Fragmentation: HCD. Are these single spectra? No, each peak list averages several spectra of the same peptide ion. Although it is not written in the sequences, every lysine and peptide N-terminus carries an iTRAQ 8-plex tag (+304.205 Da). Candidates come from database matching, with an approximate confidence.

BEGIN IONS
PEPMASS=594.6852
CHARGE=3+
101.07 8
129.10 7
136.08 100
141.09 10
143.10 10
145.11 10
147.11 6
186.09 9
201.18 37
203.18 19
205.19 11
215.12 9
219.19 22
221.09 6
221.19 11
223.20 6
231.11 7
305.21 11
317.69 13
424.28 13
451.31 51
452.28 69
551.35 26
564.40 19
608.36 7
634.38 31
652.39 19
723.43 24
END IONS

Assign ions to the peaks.
- 136.08: imm(Y)
- 452.28: b1
- 451.31: y1
- 634.38: b3-H2O
- 551.35: b2
- 723.43: b4
- 564.40: y2
- 652.39: b3
- 424.28: a1
- 305.21: whole tag
- 186.09: internal GQ
- 101.07: imm(Q)
- 221.09: internal YG

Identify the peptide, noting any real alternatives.
1. FVTAYGQFLK: 99%

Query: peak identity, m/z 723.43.
At m/z 723.43: b4, corresponding to the first 4 residues (FVTA), charge 1+.

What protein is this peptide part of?
Glycerate dehydrogenase HPR, peroxisomal (HPR, Q9C9W5), residues 206 to 215.

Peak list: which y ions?
y1 and y2.

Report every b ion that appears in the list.
b1, b2, b3 and b4.